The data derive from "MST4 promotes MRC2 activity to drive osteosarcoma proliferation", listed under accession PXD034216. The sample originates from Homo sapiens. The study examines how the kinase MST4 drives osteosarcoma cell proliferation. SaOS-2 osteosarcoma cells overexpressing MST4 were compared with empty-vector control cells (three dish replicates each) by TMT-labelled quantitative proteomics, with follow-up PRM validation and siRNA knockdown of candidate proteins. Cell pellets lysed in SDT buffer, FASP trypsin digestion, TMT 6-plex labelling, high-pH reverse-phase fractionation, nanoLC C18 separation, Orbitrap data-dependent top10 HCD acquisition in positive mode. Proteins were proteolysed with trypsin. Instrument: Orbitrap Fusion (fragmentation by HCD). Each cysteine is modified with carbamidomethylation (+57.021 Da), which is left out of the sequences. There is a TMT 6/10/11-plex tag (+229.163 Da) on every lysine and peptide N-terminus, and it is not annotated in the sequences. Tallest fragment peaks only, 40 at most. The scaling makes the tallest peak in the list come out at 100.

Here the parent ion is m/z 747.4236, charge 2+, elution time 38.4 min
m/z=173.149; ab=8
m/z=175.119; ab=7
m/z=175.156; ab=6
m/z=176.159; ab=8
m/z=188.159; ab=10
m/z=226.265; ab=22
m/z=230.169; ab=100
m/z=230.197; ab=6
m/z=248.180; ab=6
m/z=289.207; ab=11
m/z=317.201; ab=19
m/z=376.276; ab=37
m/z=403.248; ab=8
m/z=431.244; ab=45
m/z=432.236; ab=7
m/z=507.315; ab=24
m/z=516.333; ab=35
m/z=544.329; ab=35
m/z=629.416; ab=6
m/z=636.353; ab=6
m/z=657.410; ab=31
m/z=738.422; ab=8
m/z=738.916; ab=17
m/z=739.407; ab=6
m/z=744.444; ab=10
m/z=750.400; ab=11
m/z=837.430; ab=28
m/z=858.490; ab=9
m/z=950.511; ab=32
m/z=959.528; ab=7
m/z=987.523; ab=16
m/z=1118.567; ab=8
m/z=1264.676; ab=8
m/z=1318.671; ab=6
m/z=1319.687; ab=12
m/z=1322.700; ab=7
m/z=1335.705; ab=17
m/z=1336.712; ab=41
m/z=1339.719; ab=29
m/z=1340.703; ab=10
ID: SNILSNEMK
Conf.: 0.99
Formula: C58[13C]8H114N14[15N]2O20S
Theoretical neutral mass: 1492.8325 Da
Precursor mass error: +0.1 ppm
Backbone bonds with an ion: 8 of 8
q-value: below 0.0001
From protein: Structural maintenance of chromosomes protein 4 (SMC4, Q9NTJ3)
Residues: 355-363
Measured neutral mass: 1492.833 Da
Fragment ions:
m/z=173.149; ab=8; id=none
m/z=175.119; ab=7; id=none
m/z=175.156; ab=6; id=none
m/z=176.159; ab=8; id=none
m/z=188.159; ab=10; id=none
m/z=226.265; ab=22; id=none
m/z=230.169; ab=100; id=intact tag
m/z=230.197; ab=6; id=none
m/z=248.180; ab=6; id=none
m/z=289.207; ab=11; id=a1
m/z=317.201; ab=19; id=b1
m/z=376.276; ab=37; id=y1
m/z=403.248; ab=8; id=a2
m/z=431.244; ab=45; id=b2
m/z=432.236; ab=7; id=none
m/z=507.315; ab=24; id=y2
m/z=516.333; ab=35; id=a3
m/z=544.329; ab=35; id=b3
m/z=629.416; ab=6; id=a4
m/z=636.353; ab=6; id=y3
m/z=657.410; ab=31; id=b4
m/z=738.422; ab=8; id=p-H2O(2+)
m/z=738.916; ab=17; id=none
m/z=739.407; ab=6; id=none
m/z=744.444; ab=10; id=b5
m/z=750.400; ab=11; id=y4
m/z=837.430; ab=28; id=y5
m/z=858.490; ab=9; id=b6
m/z=950.511; ab=32; id=y6
m/z=959.528; ab=7; id=a7
m/z=987.523; ab=16; id=b7
m/z=1118.567; ab=8; id=b8
m/z=1264.676; ab=8; id=none
m/z=1318.671; ab=6; id=none
m/z=1319.687; ab=12; id=none
m/z=1322.700; ab=7; id=none
m/z=1335.705; ab=17; id=none
m/z=1336.712; ab=41; id=none
m/z=1339.719; ab=29; id=none
m/z=1340.703; ab=10; id=none